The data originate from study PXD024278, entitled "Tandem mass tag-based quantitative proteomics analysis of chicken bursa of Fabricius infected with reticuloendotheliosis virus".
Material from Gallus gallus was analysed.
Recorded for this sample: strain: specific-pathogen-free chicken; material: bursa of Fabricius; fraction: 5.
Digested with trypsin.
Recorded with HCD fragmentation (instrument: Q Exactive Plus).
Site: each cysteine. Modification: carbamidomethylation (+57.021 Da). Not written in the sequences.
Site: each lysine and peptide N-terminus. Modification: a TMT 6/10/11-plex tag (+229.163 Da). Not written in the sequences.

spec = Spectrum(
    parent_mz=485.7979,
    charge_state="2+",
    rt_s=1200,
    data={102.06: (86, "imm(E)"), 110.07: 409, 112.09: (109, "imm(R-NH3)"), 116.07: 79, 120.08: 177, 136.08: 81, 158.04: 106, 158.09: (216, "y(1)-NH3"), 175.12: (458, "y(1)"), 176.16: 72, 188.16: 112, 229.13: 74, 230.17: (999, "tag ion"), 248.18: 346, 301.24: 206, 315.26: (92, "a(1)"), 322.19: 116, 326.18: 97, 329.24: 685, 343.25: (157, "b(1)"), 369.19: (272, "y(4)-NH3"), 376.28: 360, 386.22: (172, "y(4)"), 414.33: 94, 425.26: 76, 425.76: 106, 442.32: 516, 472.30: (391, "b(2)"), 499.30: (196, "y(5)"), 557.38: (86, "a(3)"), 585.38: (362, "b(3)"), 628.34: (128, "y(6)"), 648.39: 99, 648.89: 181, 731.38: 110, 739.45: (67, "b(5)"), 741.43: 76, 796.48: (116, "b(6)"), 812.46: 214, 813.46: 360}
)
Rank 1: LELPGGR [98%]
PTMs: only the fixed ones; Chemical formula: C40[13C]4H76N11[15N]O12; Explained intensity: 45%; Protein: IKAROS family zinc finger 4 (IKZF4, A0A8V1A493); Residues the ladder does not order: P4-G5